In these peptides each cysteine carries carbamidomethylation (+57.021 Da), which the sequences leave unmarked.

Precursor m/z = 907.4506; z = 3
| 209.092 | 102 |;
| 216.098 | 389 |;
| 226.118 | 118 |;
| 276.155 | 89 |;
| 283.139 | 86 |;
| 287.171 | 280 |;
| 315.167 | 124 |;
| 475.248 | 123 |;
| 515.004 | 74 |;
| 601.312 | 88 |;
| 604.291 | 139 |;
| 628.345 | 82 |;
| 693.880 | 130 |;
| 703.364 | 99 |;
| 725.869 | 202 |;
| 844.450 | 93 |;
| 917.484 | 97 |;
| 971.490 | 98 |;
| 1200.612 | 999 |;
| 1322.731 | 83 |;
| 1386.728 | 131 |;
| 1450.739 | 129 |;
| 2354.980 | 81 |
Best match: SAGVKGQVDEYSGNKPGETIVEQAEK
Confidence in the match: 90%
Modifications: none
Elemental formula: C115H186N32O44
Precursor mass error: -0.0 ppm
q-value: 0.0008
From protein: UspA domain-containing protein (DPMN_121496, A0A9D4GTN8)
Protein positions: 37-62
Neutral mass: 2719.330 Da
Order taken from the database: S1-G3, K5-Q7, V8-E10, Y11-K15, P16-E18, T19-I20, Q23-A24, E25-K26
Matched peaks: [(276.16, "y2"), (475.25, "y4"), (604.29, "y5"), (703.36, "y6"), (917.48, "y8"), (1200.61, "y11"), (216.10, "b3"), (315.17, "b4"), (628.35, "b7"), (971.49, "b10"), (287.17, "a4")]

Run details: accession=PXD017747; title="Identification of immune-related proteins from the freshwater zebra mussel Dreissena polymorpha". Material from Dreissena polymorpha was analysed. The study looks for immune proteins of the zebra mussel Dreissena polymorpha by exposing pooled hemolymph ex vivo for 4 h to the protozoan Cryptosporidium parvum or to RNA poly I:C (a virus mimic), against unexposed controls. Hemocytes and plasma were analysed separately by label-free shotgun proteomics, with five replicates per condition and compartment. The enzyme used for digestion was trypsin. Instrument: Q Exactive HF.